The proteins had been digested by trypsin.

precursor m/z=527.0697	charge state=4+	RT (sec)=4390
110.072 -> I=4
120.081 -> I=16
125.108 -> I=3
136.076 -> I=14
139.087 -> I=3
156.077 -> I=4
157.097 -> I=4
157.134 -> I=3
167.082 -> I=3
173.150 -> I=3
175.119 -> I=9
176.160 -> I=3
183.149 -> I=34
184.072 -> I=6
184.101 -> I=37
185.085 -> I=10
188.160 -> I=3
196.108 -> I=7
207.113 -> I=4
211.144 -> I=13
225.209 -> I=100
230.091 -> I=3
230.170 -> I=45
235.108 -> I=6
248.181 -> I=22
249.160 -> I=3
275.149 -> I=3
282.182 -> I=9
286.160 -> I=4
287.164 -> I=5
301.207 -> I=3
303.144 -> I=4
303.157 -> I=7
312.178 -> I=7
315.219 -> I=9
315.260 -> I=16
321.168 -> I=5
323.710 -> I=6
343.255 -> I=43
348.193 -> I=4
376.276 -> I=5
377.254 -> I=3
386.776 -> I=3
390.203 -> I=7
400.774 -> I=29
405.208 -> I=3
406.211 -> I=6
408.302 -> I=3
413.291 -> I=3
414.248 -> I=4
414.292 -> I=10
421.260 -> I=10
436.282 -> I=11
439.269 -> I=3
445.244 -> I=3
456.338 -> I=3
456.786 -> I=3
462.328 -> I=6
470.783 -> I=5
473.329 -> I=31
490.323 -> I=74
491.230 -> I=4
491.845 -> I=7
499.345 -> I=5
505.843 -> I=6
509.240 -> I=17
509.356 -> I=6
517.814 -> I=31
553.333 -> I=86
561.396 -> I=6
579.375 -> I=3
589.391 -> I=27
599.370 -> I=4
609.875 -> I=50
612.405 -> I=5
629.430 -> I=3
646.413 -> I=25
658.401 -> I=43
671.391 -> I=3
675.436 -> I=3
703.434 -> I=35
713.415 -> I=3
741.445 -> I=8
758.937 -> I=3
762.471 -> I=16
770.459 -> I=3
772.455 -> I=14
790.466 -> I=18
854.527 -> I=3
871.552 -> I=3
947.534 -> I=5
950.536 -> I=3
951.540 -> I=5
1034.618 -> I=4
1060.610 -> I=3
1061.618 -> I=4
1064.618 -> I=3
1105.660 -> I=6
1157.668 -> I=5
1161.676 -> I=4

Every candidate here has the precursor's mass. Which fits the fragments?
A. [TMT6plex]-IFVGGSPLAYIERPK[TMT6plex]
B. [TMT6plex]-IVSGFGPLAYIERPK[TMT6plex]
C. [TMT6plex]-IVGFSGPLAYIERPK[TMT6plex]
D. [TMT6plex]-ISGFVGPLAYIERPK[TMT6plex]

Candidate A: [TMT6plex]-IFVGGSPLAYIERPK[TMT6plex]. Tally of matched b and y ions: 20 for A, 15 for B, 17 for C and 15 for D.

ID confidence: 0.99
Fragment annotation:
y1: 376.28
y2: 473.33
y3: 629.43
y3++: 315.22
y5: 871.55
y5++: 436.28
y6: 1034.62
y6++: 517.81
y7: 1105.66
y7++: 553.33
y8++: 609.88
y9++: 658.40
y9+++: 439.27
y12++: 758.94
b1: 343.26
b2: 490.32
b3: 589.39
b4: 646.41
b5: 703.43
b6: 790.47
y3-NH3: 612.41
y4-NH3: 741.45
y5-NH3: 854.53
b6-H2O: 772.46
a1: 315.26
a2: 462.33
a3: 561.40
a5: 675.44
a6: 762.47
int. VG: 157.10
int. PL-CO: 183.15
int. AY-CO: 207.11
int. PL: 211.14
int. AY: 235.11
int. PLA: 282.18
int. LAY: 348.19
int. PLAY: 445.24
imm F: 120.08
imm Y: 136.08
whole tag: 230.17